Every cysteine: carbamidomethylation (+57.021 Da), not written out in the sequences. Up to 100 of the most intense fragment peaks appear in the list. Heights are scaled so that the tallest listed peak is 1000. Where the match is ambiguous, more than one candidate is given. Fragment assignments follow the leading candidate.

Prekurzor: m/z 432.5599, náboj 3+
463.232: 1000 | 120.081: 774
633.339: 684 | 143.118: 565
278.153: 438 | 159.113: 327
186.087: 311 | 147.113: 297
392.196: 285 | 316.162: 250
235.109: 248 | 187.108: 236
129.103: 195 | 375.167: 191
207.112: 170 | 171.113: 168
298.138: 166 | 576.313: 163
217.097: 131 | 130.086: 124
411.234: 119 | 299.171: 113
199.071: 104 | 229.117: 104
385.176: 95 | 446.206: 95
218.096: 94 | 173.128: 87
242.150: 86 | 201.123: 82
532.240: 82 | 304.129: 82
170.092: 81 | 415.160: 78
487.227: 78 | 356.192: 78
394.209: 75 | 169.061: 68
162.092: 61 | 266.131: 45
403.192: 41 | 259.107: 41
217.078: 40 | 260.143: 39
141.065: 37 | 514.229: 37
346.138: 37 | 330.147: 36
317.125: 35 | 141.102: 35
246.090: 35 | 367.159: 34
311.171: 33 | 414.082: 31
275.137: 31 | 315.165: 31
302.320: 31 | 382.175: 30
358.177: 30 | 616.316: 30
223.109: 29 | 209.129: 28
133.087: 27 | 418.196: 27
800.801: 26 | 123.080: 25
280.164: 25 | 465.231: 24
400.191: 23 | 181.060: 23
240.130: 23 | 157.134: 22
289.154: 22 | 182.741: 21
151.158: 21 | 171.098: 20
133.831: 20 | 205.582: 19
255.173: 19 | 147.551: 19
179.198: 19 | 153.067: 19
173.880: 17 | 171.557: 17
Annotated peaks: 120.081 (F immonium) | 129.103 (y1-H2O) | 130.086 (y1-NH3) | 143.118 (internal LG-CO) | 147.113 (y1) | 159.113 (internal SV-CO) | 171.113 (internal LG) | 173.128 (internal SL-CO) | 186.087 (internal AN) | 187.108 (internal SV) | 201.123 (internal SL) | 207.112 (a2) | 217.097 (b2-H2O) | 218.096 (internal NM-CO) | 229.117 (internal VE) | 235.109 (b2) | 242.150 (internal GLA) | 246.090 (internal NM) | 260.143 (y2-H2O) | 278.153 (y2) | 299.171 (internal LAN) | 316.162 (b3-H2O) | 317.125 (internal ANM) | 356.192 (internal GLAN) | 375.167 (y3-NH3) | 392.196 (y3) | 446.206 (y4-NH3) | 463.232 (y4) | 532.240 (b5-H2O) | 576.313 (y5) | 616.316 (y6-NH3) | 633.339 (y6)
Candidate peptides:
#1 FSVESLGLANMK	confident
PTMs: none | Chemical formula: C57H94N14O18S | Error: -1.0 ppm | Share of listed intensity explained: 78% | Bonds covered: 7 of 11 | Source protein: Protein-glutamine gamma-glutamyltransferase 4 (Tgm4, Q8BZH1) | Taxon: Mus musculus | Residues whose order the peaks leave open: F1-S2, V3-L6

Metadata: Sampled organism(s): Mus musculus. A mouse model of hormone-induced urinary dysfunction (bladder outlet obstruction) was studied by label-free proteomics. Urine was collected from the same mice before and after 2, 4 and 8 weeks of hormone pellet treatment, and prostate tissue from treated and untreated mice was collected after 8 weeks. Recorded for this sample: material: prostate; treatment: untreated; time: 8 weeks. The protease used was trypsin. MS2 spectra: HCD, acquired on Q Exactive.